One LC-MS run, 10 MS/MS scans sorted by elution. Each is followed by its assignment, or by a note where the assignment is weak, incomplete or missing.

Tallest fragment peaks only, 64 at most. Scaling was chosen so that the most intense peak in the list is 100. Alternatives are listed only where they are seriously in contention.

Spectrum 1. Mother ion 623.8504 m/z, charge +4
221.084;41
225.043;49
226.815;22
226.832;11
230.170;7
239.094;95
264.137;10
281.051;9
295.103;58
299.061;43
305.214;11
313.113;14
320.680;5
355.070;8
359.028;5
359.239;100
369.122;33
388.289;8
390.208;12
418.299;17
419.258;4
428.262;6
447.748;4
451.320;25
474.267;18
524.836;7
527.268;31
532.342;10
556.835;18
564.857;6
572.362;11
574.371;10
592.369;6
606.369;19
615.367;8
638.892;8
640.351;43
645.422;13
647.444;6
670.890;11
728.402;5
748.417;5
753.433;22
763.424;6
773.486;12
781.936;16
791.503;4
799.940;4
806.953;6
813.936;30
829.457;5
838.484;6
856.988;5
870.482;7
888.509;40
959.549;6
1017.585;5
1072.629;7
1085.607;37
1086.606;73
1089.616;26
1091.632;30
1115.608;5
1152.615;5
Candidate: [+304.2071]-LM[+15.9949]DK[+304.2071]VEN[+0.9840]GNIILHTNR, probability 0.95
Error: +0.4 ppm
Explained peaks:
y(5)	640.351
y(4)	527.268
b(9)++	813.936
y(6)	753.433
b(5)++	606.369
b(4)++	556.835
b(1)	418.299
y(3)	390.208
b(6)++	670.890
whole tag	305.214
y(4)++	264.137
b(10)++	870.482
y(5)++	320.680
b(7)++	728.402
y(10)	1152.615

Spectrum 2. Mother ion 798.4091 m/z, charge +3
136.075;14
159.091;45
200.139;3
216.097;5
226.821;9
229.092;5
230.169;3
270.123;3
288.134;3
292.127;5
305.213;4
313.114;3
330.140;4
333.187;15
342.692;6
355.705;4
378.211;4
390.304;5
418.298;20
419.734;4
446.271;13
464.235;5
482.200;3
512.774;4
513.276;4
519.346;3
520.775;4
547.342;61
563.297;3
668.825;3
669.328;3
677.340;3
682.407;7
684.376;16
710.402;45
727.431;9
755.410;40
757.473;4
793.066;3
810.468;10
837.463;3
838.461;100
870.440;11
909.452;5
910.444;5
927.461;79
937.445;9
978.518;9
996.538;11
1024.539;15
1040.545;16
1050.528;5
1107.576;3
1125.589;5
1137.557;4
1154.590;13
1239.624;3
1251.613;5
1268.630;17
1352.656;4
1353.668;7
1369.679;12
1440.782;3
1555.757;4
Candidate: [+304.2071]-LEYQWTNNIGDAHTIGTR, probability 0.99
Error: -1.7 ppm
Explained peaks:
b(4)	838.461
y(9)	927.461
b(2)	547.342
b(3)	710.402
imm. W	159.091
y(7)	755.410
b(1)	418.298
y(12)	1268.630
y(10)	1040.545
y(6)	684.376
y(3)	333.187
b(5)	1024.539
imm. Y	136.075
y(11)	1154.590
y(4)	446.271
y(13)	1369.679
a(5)	996.538
y(8)	870.440
a(4)	810.468
b(8)	1353.668
a(3)	682.407
y(6)++	342.692
y(9)++	464.235
y(12)-NH3	1251.613
internal YQ	292.127
b(6)	1125.589
y(9)-H2O	909.452
b(16)-H2O++	1050.528
a(1)	390.304
internal TN	216.097
internal NN	229.092
internal TNN	330.140
y(13)-NH3	1352.656
whole tag	305.213
y(10)++	520.775
y(7)++	378.211
y(11)-NH3	1137.557
y(14)	1555.757
internal WT-H2O	270.123
a(2)	519.346
internal WT	288.134
b(7)	1239.624
b(6)-H2O	1107.576

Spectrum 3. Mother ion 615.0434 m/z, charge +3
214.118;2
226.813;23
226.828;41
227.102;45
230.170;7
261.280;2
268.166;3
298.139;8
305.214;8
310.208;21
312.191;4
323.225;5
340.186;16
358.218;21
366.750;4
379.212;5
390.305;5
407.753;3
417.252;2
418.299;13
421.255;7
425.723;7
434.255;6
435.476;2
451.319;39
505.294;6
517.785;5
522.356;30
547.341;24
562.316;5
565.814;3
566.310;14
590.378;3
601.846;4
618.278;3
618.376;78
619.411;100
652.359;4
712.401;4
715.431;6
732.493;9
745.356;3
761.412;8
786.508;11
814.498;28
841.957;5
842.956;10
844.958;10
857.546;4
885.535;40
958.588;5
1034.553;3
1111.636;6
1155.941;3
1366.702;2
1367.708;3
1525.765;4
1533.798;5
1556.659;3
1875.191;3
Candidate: [+304.2071]-LQ[+0.9840]APVAPELPAK[+304.2071], probability 0.99
Error: -1.5 ppm
Protein's organism: Bdellovibrio bacteriovorus
Explained peaks:
y(3)	619.411
b(3)	618.376
internal PE	227.102
b(6)	885.535
y(1)	451.319
y(2)	522.356
b(5)	814.498
b(2)	547.341
y(3)++	310.208
internal PEL	340.186
b(1)	418.299
a(5)	786.508
y(4)	732.493
internal Q[+0.9840]AP	298.139
whole tag	305.214
b(4)	715.431
b(8)	1111.636
a(1)	390.305
y(6)	958.588
y(4)++	366.750
a(6)	857.546
internal APV	268.166
a(3)	590.378

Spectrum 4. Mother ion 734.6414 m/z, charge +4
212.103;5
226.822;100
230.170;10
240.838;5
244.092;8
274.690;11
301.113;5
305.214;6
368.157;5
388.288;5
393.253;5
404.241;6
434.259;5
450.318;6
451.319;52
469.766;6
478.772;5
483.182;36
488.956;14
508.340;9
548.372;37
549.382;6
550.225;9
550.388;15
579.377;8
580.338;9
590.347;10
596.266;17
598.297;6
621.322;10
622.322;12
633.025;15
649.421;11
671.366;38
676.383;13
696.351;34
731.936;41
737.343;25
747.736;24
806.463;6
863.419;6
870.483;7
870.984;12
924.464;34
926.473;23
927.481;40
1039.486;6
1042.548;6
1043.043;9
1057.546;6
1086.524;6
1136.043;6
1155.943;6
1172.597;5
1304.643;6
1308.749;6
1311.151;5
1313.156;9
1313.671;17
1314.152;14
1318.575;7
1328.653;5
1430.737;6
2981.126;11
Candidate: [+304.2071]-FEDLDDRYDLRPSAW[+3.9949]VTPK[+304.2071], probability 0.35
Explained peaks:
y(1)	451.319
y(10)++	731.936
y(14)+++	671.366
y(2)	548.372
b(5)	924.464
b(3)	696.351
b(9)++	737.343
y(13)+++	633.025
y(12)++	870.984
y(2)++	274.690
y(3)	649.421
internal DDRY	550.225
b(7)++	598.297
whole tag	305.214
b(6)	1039.486
b(11)-NH3++	863.419

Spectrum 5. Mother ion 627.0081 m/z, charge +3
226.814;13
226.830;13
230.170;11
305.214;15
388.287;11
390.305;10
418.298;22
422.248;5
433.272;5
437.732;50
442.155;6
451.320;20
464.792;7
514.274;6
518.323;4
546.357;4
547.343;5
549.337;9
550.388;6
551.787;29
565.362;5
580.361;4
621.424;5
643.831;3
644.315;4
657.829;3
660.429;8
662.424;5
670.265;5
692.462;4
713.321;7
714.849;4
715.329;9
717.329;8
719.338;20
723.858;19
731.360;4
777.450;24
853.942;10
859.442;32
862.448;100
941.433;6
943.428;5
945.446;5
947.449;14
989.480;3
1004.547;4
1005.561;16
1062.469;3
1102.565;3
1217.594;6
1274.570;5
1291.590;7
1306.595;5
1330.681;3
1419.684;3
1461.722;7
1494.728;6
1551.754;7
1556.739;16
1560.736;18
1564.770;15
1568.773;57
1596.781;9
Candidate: [+304.2071]-IMIDLDGTENK[+304.2071] + a sodium ion in place of a proton (+21.982 Da) (site open), probability 0.90
Explained peaks:
y(5)++	437.732
y(7)++	551.787
b(4)	777.450
b(1)	418.298
y(1)	451.320
b(6)	1005.561
whole tag	305.214
a(1)	390.305
b(2)	549.337
y(10)	1461.722
y(8)	1217.594
b(3)	662.424
y(2)	565.362
y(10)++	731.360
y(9)	1330.681
y(7)	1102.565
y(6)	989.480

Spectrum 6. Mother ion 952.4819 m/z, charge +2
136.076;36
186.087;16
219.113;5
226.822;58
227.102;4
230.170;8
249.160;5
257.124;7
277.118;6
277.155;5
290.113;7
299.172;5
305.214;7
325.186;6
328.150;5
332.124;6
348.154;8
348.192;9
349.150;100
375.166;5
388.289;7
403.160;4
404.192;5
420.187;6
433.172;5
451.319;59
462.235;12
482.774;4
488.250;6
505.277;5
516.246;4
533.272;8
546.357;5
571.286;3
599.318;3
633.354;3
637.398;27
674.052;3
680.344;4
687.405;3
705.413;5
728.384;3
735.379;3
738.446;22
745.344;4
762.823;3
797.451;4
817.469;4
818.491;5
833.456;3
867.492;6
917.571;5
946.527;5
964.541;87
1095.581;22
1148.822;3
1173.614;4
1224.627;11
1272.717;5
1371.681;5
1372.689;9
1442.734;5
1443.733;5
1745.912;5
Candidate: NAYIAFEMPETWK[+304.2071], probability 0.99
Error: -1.0 ppm
Protein's organism: Bdellovibrio bacteriovorus
Explained peaks:
b(3)	349.150
y(5)	964.541
y(1)	451.319
imm. Y	136.076
y(2)	637.398
y(6)	1095.581
y(3)	738.446
b(2)	186.087
b(4)	462.235
y(7)	1224.627
internal AYI	348.192
b(5)	533.272
internal AFE	348.154
whole tag	305.214
internal FE	277.118
b(3)-NH3	332.124
y(4)	867.492
internal PET	328.150
y(9) isotope	1443.733
internal YI-CO	249.160
internal YI	277.155
internal AF	219.113
y(9)	1442.734
y(5)-H2O	946.527
y(8)	1371.681
a(5)	505.277
b(5)-NH3	516.246
internal PE	227.102
b(6)	680.344

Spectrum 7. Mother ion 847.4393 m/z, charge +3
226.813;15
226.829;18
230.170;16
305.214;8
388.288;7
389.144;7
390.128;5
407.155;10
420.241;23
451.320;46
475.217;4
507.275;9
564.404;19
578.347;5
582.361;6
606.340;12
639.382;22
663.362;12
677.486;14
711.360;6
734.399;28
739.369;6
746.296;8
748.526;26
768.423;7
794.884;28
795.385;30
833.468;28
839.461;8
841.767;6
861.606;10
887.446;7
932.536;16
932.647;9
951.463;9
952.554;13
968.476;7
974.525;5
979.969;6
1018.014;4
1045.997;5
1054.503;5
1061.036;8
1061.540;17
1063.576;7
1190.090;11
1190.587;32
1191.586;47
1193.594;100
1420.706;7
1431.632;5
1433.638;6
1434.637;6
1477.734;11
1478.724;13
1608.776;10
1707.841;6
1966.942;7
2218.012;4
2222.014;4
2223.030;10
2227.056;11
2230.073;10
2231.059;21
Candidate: [+304.2071]-DSVGAVVMGPYADLAEGMK[+304.2071], carrying a sodium ion in place of a proton (+21.982 Da) at an undetermined site, probability 0.90
Explained peaks:
y(1)	451.320
b(6)	833.468
b(5)	734.399
b(1)	420.241
y(3)	639.382
y(18)++ isotope	1061.540
b(7)	932.536
y(6)	952.554
b(3)	606.340
b(4)	663.362
y(11)	1477.734
y(12)	1608.776
b(2)	507.275
y(18)++	1061.036
y(5)	839.461
whole tag	305.214
y(10)	1420.706
y(4)	768.423
b(8)	1063.576
precursor-NH3+++	841.767
y(11)++	739.369
y(13)	1707.841
y(2)	582.361
a(3)	578.347

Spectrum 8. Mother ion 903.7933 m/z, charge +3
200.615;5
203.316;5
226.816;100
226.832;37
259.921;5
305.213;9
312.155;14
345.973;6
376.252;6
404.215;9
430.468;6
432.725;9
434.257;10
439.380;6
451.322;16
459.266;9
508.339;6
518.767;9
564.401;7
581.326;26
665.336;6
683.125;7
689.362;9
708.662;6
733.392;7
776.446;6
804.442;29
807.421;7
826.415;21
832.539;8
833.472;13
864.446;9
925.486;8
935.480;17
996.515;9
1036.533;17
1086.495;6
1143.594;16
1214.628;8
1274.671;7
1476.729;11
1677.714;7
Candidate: [+304.2071]-EFPEGATPVDFAFAVHTELGNR at M+1, probability 0.99
Protein's organism: Bdellovibrio bacteriovorus
Explained peaks:
b(2)	581.326
y(7)	826.415
b(6)	935.480
b(7)	1036.533
y(10)	1143.594
internal PVD	312.155
y(13)	1476.729
b(1)	434.257
y(6)	689.362
y(9)	996.515
y(4)	459.266
b(5)	864.446
whole tag	305.213
y(11)	1214.628
y(8)	925.486
b(4)	807.421

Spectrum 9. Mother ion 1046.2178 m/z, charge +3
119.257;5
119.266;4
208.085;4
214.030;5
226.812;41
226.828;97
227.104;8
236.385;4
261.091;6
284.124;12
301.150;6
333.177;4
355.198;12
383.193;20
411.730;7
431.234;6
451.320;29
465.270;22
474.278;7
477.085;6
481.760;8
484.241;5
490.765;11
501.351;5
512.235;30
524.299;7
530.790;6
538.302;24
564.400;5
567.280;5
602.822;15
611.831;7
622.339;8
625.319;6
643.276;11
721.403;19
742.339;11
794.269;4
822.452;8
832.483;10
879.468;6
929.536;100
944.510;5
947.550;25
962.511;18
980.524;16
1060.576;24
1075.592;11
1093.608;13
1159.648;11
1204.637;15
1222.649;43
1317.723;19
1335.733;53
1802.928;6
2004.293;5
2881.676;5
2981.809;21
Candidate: unknown

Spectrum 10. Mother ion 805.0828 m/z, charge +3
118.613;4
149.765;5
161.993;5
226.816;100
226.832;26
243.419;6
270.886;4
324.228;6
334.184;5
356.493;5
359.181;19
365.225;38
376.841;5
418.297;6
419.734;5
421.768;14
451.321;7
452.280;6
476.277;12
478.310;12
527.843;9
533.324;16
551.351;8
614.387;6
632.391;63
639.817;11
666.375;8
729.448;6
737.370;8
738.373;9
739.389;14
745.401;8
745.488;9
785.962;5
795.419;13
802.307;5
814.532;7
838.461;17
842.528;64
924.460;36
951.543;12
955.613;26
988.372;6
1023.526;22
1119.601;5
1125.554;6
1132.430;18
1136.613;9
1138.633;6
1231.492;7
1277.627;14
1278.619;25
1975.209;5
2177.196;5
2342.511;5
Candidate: [+304.2071]-FVDEEVLPGTGLDAAAFW[+15.9949]R, probability 0.35
Explained peaks:
b(5)	924.460
b(6)	1023.526
y(2)-H2O	359.181
y(12)	1277.627
b(4)	795.419
b(7)	1136.613
b(3)	666.375
b(2)	551.351
y(6)	737.370
y(14)++	745.401
b(1)	452.280

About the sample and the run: The proteins underwent trypsin digestion. The measurements were made on Orbitrap Fusion Lumos.